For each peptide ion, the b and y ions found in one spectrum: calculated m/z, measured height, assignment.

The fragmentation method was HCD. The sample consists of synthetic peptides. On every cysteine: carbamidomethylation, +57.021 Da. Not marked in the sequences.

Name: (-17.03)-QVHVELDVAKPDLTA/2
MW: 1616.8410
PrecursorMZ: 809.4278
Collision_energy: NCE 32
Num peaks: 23
191.103 60 y2
304.187 30 y3
348.167 999 b3
447.235 440 b4
516.266 310 y5
576.278 480 b5
600.325 20 b11^2
644.361 120 y6
657.838 70 b12^2
689.362 170 b6
704.378 60 y13^2
714.380 30 b13^2
715.398 90 y7
764.904 20 b14^2
804.389 390 b7
814.467 60 y8
903.457 200 b8
929.494 80 y9
974.494 190 b9
1042.578 70 y10
1102.589 40 b10
1171.620 120 y11
1270.689 50 y12

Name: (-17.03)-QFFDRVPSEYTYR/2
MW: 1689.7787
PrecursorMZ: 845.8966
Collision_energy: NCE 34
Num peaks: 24
175.119 490 y1
259.108 10 b2
338.182 80 y2
406.176 120 b3
439.230 50 y3
458.214 60 y7^2
507.748 10 y8^2
521.203 80 b4
585.799 919 y9^2
602.293 290 y4
643.312 40 y10^2
677.304 340 b5
716.846 20 y11^2
731.336 80 y5
776.373 190 b6
818.368 90 y6
873.425 20 b7
915.421 999 y7
960.457 50 b8
1014.489 240 y8
1089.500 340 b9
1252.563 90 b10
1353.611 80 b11
1516.674 40 b12

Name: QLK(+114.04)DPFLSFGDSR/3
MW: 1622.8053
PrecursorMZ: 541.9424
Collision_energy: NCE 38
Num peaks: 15
175.119 120 y1
242.150 50 b2
262.151 839 y2
291.138 30 y5^2
377.178 50 y3
434.199 430 y4
484.288 30 b3
581.268 370 y5
599.315 20 b4
668.300 999 y6
696.367 20 b5
781.384 350 y7
843.436 50 b6
928.452 30 y8
1025.505 60 y9

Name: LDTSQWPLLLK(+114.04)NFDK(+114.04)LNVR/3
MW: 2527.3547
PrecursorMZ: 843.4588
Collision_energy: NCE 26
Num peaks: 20
175.119 40 y1
229.118 130 b2
330.166 60 b3
388.230 40 y3
545.257 50 b5
681.368 90 y9^2
731.336 110 b6
737.910 110 y10^2
743.452 50 y5
850.994 50 y12^2
858.479 50 y6
899.520 999 y13^2
992.560 579 y14^2
1014.531 150 b15^2
1056.589 90 y15^2
1100.105 110 y16^2
1119.591 90 y8
1150.629 120 y17^2
1208.143 50 y18^2
1361.728 60 y9

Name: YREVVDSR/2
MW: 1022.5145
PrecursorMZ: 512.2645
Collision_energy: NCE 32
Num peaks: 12
175.119 80 y1
262.151 999 y2
320.172 20 b2
377.178 10 y3
449.214 30 b3
476.246 20 y4
548.283 20 b4
575.315 30 y5
647.351 30 b5
704.357 70 y6
762.378 849 b6
849.410 20 b7

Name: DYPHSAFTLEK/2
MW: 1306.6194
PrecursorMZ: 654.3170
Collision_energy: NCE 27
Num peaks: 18
147.113 50 y1
276.155 30 y2
279.098 50 b2
389.239 10 y3
466.745 130 y8^2
490.287 10 y4
513.209 30 b4
515.272 999 y9^2
596.803 80 y10^2
600.241 20 b5
637.356 20 y5
708.393 30 y6
795.425 150 y7
919.394 10 b8
932.484 70 y8
1029.536 100 y9
1032.479 10 b9
1161.521 20 b10

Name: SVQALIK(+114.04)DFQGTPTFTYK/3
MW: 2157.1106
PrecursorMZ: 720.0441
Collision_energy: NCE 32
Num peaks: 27
147.113 130 y1
187.108 380 b2
310.176 190 y2
315.166 430 b3
330.174 10 y5^2
378.700 140 y6^2
386.203 350 b4
411.224 260 y3
499.287 130 b5
558.292 160 y4
612.372 40 b6
659.340 90 y5
756.393 999 y6
773.880 230 y12^2
830.422 140 y13^2
854.509 10 b7
857.440 140 y7
886.965 40 y14^2
914.462 689 y8
922.483 30 y15^2
986.512 10 y16^2
1006.510 10 b17^2
1042.520 130 y9
1189.589 190 y10
1304.616 240 y11
1546.754 80 y12
1659.838 20 y13

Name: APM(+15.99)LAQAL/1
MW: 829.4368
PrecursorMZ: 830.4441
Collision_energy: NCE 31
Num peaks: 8
169.097 80 b2
316.133 300 b3
331.198 100 y3
429.217 999 b4
500.254 859 b5
628.312 519 b6
699.349 310 b7
759.407 110 y7

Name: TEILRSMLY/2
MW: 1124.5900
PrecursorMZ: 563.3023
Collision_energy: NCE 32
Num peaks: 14
182.081 420 y1
231.098 599 b2
295.165 120 y2
344.182 60 b3
350.703 40 b6^2
416.223 10 b7^2
613.367 80 b5
669.339 160 y5
700.399 140 b6
782.423 500 y6
831.439 559 b7
895.507 999 y7
944.523 390 b8
1024.550 90 y8

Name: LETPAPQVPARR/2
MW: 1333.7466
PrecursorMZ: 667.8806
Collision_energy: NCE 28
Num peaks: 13
175.119 140 y1
243.134 130 b2
344.182 70 b3
412.248 140 y7^2
496.293 470 y9^2
499.310 70 y4
512.271 20 b5
546.817 999 y10^2
611.339 20 y11^2
823.490 80 y7
894.527 10 y8
991.580 60 y9
1160.642 80 b11

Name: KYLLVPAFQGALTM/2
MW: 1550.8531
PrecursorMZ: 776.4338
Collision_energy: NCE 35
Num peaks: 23
150.058 290 y1
251.106 899 y2
292.166 70 b2
364.190 50 y3
393.250 20 b7^2
405.250 170 b3
466.784 30 b8^2
518.334 280 b4
530.813 50 b9^2
559.324 320 b10^2
594.842 40 b11^2
617.402 999 b5
620.307 40 y6
714.455 20 b6
767.376 20 y7
785.492 140 b7
932.560 120 b8
935.466 190 y9
1034.534 10 y10
1060.619 50 b9
1117.641 50 b10
1188.678 210 b11
1301.762 70 b12

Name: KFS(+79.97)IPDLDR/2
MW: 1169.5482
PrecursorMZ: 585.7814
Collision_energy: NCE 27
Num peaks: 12
175.119 220 y1
276.171 290 b2
290.146 20 y2
403.230 230 y3
443.169 20 b3
556.253 40 b4
615.310 999 y5
728.394 320 y6
768.333 60 b6
895.392 170 y7
996.444 70 b8
1042.460 90 y8

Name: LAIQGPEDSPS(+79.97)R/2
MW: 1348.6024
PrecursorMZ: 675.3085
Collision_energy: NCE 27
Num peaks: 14
175.119 140 y1
185.128 509 b2
298.213 320 b3
426.271 280 b4
439.170 40 y3
462.677 40 y8^2
483.293 110 b5
526.706 100 y9^2
583.248 150 y10^2
824.415 40 b8
867.324 370 y7
924.346 999 y8
1165.489 80 y10
1236.526 50 y11